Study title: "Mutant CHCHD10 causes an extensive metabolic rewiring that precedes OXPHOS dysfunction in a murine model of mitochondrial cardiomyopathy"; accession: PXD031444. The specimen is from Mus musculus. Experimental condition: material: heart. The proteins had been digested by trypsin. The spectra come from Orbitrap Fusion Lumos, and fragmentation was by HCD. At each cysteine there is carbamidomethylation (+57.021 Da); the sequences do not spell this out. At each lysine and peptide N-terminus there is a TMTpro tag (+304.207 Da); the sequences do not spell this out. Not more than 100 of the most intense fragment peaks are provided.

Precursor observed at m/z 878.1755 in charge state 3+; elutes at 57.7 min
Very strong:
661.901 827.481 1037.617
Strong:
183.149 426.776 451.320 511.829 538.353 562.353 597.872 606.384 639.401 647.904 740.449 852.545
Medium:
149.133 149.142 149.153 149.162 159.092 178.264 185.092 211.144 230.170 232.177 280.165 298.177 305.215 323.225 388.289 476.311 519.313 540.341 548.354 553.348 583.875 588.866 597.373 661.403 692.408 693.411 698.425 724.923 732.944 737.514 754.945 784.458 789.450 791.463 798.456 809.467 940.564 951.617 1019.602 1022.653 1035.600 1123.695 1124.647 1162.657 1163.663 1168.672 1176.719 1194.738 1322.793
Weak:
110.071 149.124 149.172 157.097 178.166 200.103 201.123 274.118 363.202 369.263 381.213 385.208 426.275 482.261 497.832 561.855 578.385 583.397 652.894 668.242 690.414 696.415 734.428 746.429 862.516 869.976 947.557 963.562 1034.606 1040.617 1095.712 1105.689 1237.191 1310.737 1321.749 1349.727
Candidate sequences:
#1 KDVATAQWSPLSTTSK, probability 99%
PTMs: only the fixed ones
Elemental formula: C99[13C]21H197N23[15N]6O35
Theoretical neutral mass: 2631.5054 Da
Explained intensity: 71%
Bonds covered: 15 of 15
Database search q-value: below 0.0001
Organism: Mus musculus
Neutral mass: 2631.505 Da
Explained peaks:
* 661.901 = b7 2+
* 1037.617 = y7
* 827.481 = y5
* 597.872 = b6 2+
* 639.401 = y3
* 538.353 = y2
* 426.776 = b2 2+
* 451.320 = y1
* 740.449 = y4
* 562.353 = b5 2+
* 511.829 = b4 2+
* 183.149 = int(PL-CO)
* 852.545 = b2
* 1124.647 = y8
* 305.215 = cleaved tag
* 798.456 = b9 2+
* 476.311 = b3 2+
* 1322.793 = b7
* 159.092 = imm W
* 1022.653 = b4
* 789.450 = b9-H2O 2+
* 588.866 = b6-H2O 2+
* 940.564 = y6
* 553.348 = b5-H2O 2+
* 298.177 = int(SPL)
* 211.144 = int(PL)
* 951.617 = b3
* 1123.695 = b5
* 1194.738 = b6
* 737.514 = b1
* 754.945 = b8 2+
* 519.313 = y7 2+
* 185.092 = int(SP)
* 1019.602 = y7-H2O
* 809.467 = y5-H2O
* 280.165 = int(SPL-H2O)
* 1176.719 = b6-H2O
* 369.263 = b1 2+
* 157.097 = int(SP-CO)
* 1310.737 = y9
* 1105.689 = b5-H2O
* 652.894 = b7-H2O 2+
* 746.429 = b8-NH3 2+
* 385.208 = int(SPLS)
* 201.123 = int(LS)
* 274.118 = int(WS)
* 200.103 = int(AQ)